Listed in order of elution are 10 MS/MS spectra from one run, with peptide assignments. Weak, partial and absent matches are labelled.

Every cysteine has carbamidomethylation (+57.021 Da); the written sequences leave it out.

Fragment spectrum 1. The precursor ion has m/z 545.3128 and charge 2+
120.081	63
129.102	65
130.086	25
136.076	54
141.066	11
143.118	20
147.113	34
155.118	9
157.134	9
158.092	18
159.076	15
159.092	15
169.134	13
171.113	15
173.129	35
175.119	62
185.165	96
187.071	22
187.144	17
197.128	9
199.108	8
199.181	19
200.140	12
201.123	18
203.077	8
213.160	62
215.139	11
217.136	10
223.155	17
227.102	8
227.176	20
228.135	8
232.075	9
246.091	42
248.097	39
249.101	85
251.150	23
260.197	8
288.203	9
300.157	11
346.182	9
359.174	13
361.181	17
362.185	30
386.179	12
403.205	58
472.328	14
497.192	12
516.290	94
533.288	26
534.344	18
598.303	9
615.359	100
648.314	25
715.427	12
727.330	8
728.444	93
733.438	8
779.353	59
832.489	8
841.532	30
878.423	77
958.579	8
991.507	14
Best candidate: MNILVIGGGGR at M+3
Confidence in the match: confident, 99%
Theoretical neutral mass: 1085.6015 Da
Share of listed intensity explained: 30%
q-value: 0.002
Peak assignments: y1 175.119; y4 346.182; y5 403.205; y6 516.290; y7 615.359; y8 728.444; y9 841.532; b2 246.091; b3 359.174; y1-NH3 158.092; y5-NH3 386.179; internal IGG 228.135

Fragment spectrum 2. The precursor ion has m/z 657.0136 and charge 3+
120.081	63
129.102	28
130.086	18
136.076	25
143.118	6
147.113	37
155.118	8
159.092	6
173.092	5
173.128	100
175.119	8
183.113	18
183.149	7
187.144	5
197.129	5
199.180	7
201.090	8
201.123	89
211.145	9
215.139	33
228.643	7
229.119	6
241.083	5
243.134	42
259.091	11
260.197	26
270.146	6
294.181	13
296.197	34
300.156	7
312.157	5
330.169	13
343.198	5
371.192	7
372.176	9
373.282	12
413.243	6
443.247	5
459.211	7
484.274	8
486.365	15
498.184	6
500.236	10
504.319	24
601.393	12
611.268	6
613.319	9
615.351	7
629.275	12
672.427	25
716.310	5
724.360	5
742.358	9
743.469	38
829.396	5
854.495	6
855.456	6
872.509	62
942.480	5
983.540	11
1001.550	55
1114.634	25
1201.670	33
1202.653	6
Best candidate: LSSIEEFTAENIQPLFK at M+3
Confidence in the match: fairly confident, 85%
Theoretical neutral mass: 1965.0095 Da
Share of listed intensity explained: 39%
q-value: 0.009
Peak assignments: y1 147.113; y2 294.181; y4 504.319; b2 201.123; y1-H2O 129.102; y1-NH3 130.086; y5-NH3 615.351; b2-H2O 183.113; b3-H2O 270.146; a2 173.128; internal SIE-H2O 312.157; internal SIE 330.169; internal IEE 372.176; internal SIEE 459.211; immonium F 120.081

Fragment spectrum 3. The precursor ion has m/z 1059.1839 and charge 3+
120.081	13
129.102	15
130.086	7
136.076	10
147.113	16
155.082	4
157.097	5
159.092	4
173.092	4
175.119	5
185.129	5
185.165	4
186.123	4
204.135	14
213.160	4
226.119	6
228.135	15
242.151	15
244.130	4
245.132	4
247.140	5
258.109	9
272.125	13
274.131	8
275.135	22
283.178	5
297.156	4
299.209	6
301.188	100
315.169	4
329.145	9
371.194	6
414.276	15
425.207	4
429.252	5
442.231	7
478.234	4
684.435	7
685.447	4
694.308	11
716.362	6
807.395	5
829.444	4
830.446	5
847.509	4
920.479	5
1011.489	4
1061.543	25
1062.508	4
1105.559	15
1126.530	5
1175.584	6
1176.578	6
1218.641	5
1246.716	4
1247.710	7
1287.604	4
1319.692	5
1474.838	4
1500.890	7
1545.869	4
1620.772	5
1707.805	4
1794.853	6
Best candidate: DGVIQEALVETIGCSGMTHSAAMASEILPGK at M+3
Confidence in the match: tentative, 60%
Peak assignments: y1 147.113; y2 204.135; y3 301.188; y4 414.276; b3 272.125; y1-H2O 129.102; y1-NH3 130.086; y2-H2O 186.123; y3-H2O 283.178; a3 244.130; internal QEA 329.145; internal IQE 371.194; internal IQEA 442.231

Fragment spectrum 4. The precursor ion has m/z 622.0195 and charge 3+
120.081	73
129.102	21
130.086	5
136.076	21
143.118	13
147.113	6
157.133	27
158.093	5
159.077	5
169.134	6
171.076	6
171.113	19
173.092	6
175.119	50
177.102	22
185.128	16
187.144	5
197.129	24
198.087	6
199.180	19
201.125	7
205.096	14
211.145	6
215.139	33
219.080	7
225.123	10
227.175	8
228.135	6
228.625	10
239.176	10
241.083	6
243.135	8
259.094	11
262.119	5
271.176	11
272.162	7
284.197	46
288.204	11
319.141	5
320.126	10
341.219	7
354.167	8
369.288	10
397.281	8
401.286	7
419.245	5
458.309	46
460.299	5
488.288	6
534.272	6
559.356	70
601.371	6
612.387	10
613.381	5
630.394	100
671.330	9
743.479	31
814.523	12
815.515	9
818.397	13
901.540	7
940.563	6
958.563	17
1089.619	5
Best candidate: LGIIGFGNMGSAIATGLIR at M+3
Confidence in the match: confident, 99%
Theoretical neutral mass: 1860.0291 Da
Share of listed intensity explained: 71%
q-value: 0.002
Peak assignments: y1 175.119; y2 288.204; y3 401.286; y4 458.309; y5 559.356; y6 630.394; y7 743.479; y8 814.523; y9 901.540; y10 958.563; y11 1089.619; b2 171.113; b3 284.197; b4 397.281; b6 601.371; y1-NH3 158.093; y2-NH3 271.176; y6-H2O 612.387; y10-H2O 940.563; a2 143.118; a4 369.288; internal AI-CO 157.133; internal SA 159.077; internal AT 173.092; internal GF-CO 177.102; internal AI 185.128; internal II-CO 199.180; internal GF 205.096; internal II 227.175; internal GFG 262.119; internal SAI 272.162; internal FGN 319.141; internal GIIG 341.219; immonium F 120.081

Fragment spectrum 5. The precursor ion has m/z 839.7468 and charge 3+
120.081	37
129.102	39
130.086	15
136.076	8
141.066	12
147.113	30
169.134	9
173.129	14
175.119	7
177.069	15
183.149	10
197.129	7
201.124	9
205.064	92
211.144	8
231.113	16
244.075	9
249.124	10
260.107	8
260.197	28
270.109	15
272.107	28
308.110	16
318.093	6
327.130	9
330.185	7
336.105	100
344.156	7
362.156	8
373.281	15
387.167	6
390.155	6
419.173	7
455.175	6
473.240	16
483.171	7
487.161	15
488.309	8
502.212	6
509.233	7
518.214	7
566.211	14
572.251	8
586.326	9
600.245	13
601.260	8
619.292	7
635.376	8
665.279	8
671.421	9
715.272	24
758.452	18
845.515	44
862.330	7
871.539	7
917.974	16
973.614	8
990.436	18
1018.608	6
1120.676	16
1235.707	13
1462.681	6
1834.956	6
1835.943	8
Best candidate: unidentified

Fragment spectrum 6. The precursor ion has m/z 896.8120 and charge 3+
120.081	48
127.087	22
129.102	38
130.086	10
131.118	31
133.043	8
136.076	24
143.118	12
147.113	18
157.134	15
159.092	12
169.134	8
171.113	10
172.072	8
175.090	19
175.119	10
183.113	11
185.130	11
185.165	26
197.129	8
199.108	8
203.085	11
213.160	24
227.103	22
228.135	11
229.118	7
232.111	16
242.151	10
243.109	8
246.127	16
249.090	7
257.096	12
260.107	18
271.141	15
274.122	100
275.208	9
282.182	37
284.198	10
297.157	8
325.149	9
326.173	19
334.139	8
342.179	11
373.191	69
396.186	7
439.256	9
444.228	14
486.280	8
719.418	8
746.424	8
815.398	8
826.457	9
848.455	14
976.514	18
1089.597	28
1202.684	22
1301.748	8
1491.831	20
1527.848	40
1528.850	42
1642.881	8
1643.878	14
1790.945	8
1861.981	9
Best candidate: ICVIANGVAFDPEVILQEMEALKK at M+1
Confidence in the match: fairly confident, 95%
Theoretical neutral mass: 2686.4074 Da
Share of listed intensity explained: 57%
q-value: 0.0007
Peak assignments: y1 147.113; y2 275.208; y6 719.418; y7 848.455; y8 976.514; y9 1089.597; y10 1202.684; y11 1301.748; y13 1527.848; y14 1642.881; b2 274.122; b3 373.191; b4 486.280; y1-H2O 129.102; y1-NH3 130.086; a2 246.127; internal GVA 228.135; internal ANG 243.109; internal NGV 271.141; internal VIA 284.198; internal PEV 326.173; internal AFD 334.139; internal ANGV 342.179; internal PEVI 439.256; internal CVIA 444.228; immonium F 120.081; immonium C(cam) 133.043; y13 iso1 1528.850; y14 iso1 1643.878

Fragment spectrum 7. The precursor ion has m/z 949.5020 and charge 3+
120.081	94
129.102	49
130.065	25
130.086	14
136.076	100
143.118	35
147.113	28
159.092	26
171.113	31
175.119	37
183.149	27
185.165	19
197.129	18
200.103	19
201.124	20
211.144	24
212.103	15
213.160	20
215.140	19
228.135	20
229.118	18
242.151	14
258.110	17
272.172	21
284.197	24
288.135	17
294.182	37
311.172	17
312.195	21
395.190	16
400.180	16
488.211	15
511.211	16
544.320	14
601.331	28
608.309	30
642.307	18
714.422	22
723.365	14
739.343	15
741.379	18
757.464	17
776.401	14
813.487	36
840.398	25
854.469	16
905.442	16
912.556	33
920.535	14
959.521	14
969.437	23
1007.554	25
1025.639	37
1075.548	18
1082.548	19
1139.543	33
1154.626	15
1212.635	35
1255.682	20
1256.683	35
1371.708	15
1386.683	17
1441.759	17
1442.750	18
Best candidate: EAGVGDIVLLDVTPLTLGIETMGGVM(ox)TK at M+1
Confidence in the match: fairly confident, 90%
Theoretical neutral mass: 2844.4864 Da
Share of listed intensity explained: 24%
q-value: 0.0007
Peak assignments: y1 147.113; y3 395.190; y6 608.309; y7 739.343; y8 840.398; y9 969.437; y11 1139.543; b3 258.110; b7 642.307; b8 741.379; b9 854.469; y1-H2O 129.102; y1-NH3 130.086; y8-CH4SO 776.401; y9-CH4SO 905.442; y11-CH4SO 1075.548; b6-H2O 511.211; b8-H2O 723.365

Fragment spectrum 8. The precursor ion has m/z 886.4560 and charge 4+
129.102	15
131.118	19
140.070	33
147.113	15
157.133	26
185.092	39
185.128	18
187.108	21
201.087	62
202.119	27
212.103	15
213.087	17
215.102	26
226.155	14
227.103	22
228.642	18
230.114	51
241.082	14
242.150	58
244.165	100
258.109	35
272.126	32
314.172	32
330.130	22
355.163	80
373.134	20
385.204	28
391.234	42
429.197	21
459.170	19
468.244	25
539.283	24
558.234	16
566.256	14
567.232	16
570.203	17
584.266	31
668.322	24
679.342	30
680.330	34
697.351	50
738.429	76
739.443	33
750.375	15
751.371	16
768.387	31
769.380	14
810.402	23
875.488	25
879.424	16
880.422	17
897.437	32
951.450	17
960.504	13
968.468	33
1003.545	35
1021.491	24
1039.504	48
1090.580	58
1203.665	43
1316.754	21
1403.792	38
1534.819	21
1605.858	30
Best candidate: QTPEQIAEAALQEDVDVVAMSILSGAHPHLFPK at M+1
Confidence in the match: confident, 99%
Theoretical neutral mass: 3540.7923 Da
Share of listed intensity explained: 82%
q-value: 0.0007
Peak assignments: y1 147.113; y2 244.165; y3 391.234; y6 738.429; y7 875.488; y9 1003.545; y10 1090.580; y11 1203.665; y12 1316.754; y14 1534.819; y15 1605.858; b2 230.114; b5 584.266; b6 697.351; b7 768.387; b8 897.437; b9 968.468; b10 1039.504; y1-H2O 129.102; y2-H2O 226.155; b2-H2O 212.103; b2-NH3 213.087; b5-H2O 566.256; b6-H2O 679.342; b6-NH3 680.330; b7-H2O 750.375; b8-H2O 879.424; b9-NH3 951.450; b10-H2O 1021.491; a2 202.119; internal IA-CO 157.133; internal IA 185.128; internal DV-CO 187.108; internal AE 201.087; internal DV 215.102; internal PE 227.103; internal QI 242.150; internal EQ 258.109; internal AEA 272.126; internal IAE 314.172; internal DVD 330.130; internal PEQ 355.163; internal QED 373.134; internal DVDV 429.197; internal EDVD 459.170; internal PEQI 468.244; internal PEQIA 539.283; internal PEQIAE 668.322; b8-H2O iso1 880.422

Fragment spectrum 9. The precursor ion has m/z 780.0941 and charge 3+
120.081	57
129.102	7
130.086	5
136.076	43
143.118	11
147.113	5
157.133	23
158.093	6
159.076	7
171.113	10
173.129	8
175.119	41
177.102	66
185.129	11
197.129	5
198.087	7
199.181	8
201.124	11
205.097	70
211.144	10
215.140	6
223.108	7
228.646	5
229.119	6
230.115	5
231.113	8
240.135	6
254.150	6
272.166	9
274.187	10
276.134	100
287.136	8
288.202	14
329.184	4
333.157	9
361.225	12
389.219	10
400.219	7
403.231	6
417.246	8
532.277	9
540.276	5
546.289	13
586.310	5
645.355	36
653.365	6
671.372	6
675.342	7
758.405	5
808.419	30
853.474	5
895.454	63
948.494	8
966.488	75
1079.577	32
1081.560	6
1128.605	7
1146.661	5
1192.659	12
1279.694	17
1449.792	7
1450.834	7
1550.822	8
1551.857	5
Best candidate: GFAIGSAALTGLALLASYIEEIR at M+2
Confidence in the match: leaning, 75%
Peak assignments: y1 175.119; y2 288.202; y3 417.246; y4 546.289; b2 205.097; b3 276.134; b4 389.219; b8 675.342; y1-NH3 158.093; y3-NH3 400.219; a2 177.102; a4 361.225; internal IG-CO 143.118; internal AI-CO 157.133; internal SA 159.076; internal IG 171.113; internal AI 185.129; internal LT-H2O 197.129; internal LT 215.140; internal SAA 230.115; internal GSAA 287.136; internal AIGS 329.184; immonium F 120.081; immonium Y 136.076

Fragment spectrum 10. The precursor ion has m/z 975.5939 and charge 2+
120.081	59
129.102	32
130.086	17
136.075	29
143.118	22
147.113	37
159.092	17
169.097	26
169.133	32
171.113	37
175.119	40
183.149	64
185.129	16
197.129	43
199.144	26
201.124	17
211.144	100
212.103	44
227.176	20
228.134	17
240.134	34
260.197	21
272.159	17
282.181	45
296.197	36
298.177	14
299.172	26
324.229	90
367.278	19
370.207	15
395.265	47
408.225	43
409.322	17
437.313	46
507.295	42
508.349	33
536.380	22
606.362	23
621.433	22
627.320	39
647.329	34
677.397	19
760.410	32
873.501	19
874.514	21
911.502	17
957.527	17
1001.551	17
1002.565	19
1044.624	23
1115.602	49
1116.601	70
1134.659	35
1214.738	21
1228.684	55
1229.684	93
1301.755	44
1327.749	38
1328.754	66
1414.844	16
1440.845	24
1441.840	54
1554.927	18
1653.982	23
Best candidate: LAPLLLVLNQLINMNLR at M+2
Confidence in the match: confident, 99%
Theoretical neutral mass: 1947.1703 Da
Share of listed intensity explained: 42%
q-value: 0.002
Protein: UDP-glucose ceramide glucosyltransferase-like 1 (UGGT1, A0A8V1A016)
Peak assignments: y1 175.119; y5 647.329; y6 760.410; y7 873.501; y8 1001.551; y9 1115.602; y10 1228.684; y11 1327.749; y12 1440.845; b2 185.129; b3 282.181; b4 395.265; b5 508.349; b6 621.433; internal PLL 324.229; internal PLLL 437.313; internal PLLLV 536.380; y9 iso1 1116.601; y10 iso1 1229.684; y11 iso1 1328.754; y12 iso1 1441.840

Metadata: The peptides come from proteins digested with trypsin. Which instrument and fragmentation? Q Exactive HF and HCD.